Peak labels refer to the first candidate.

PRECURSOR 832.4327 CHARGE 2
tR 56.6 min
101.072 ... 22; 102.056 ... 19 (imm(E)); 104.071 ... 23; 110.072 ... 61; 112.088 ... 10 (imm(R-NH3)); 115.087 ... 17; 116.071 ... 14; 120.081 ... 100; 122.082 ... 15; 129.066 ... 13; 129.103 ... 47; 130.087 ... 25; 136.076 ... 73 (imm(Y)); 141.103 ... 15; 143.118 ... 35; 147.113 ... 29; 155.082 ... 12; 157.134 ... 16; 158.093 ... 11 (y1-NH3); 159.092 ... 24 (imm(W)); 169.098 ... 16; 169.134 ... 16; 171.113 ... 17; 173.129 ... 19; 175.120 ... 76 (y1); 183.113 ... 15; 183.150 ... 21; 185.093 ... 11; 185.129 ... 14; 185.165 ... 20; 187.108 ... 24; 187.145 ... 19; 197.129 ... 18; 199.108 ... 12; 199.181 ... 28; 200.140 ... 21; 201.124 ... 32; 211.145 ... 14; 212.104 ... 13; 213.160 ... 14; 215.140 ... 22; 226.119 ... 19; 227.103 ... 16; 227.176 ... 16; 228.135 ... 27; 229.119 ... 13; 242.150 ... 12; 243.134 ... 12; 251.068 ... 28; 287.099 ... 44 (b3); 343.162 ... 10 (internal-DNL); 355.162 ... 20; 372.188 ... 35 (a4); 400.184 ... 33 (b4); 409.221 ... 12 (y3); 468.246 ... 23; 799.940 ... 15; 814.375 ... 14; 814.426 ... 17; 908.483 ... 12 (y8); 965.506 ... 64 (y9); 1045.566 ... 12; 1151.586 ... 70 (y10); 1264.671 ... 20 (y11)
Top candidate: GDNLLWGGSLIEYAR
Confidence: near certain
Modified residues: none | Elemental formula: C75H114N20O23 | Share of listed intensity explained: 33% | Bond coverage: 7 of 14 | Measured neutral mass: 1662.851 Da | Residues whose order the peaks leave open: G1-N3, G8-E12, Y13-A14

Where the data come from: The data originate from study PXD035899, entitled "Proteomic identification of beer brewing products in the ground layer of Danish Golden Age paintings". Sample details: material: painting ground layer (canvas). Enzymatic digestion was performed using trypsin. Instrument: Q Exactive HF, HCD.